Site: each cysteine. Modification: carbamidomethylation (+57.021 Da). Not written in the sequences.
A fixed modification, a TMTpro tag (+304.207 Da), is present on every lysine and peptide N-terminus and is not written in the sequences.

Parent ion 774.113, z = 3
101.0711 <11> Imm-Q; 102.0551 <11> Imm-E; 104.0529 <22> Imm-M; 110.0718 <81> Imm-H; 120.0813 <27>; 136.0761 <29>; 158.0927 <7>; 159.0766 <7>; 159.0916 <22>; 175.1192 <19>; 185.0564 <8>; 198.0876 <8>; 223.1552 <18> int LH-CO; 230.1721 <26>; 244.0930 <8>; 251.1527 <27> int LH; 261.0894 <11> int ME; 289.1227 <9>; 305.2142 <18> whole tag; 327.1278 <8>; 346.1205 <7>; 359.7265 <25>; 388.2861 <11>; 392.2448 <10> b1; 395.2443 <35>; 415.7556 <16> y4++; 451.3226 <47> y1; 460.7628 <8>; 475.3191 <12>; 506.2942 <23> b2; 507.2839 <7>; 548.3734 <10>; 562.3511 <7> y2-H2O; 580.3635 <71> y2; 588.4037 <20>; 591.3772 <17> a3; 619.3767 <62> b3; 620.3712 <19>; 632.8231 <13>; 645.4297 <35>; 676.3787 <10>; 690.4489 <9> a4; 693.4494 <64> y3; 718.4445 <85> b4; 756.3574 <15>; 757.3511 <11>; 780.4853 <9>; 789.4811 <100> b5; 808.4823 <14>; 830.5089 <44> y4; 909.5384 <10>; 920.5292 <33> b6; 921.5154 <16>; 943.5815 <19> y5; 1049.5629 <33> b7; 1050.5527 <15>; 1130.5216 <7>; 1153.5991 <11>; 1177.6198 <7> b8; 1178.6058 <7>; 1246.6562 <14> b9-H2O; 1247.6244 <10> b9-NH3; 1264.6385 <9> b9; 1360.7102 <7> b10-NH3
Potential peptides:
- SNLVAMEQSILHLEK (0.99)
Modifications: only the fixed ones
Formula: C90[13C]14H176N22[15N]4O30S
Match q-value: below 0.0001
Organism: Mus musculus
Precursor neutral mass: 2319.317 Da
Residues whose order the peaks leave open: none

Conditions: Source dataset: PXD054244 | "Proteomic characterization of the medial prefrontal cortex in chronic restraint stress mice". Sample source (organism): Mus musculus. Sample conditions: material: medial prefrontal cortex. Proteolysis was carried out with trypsin. Instrument = Orbitrap Fusion Lumos.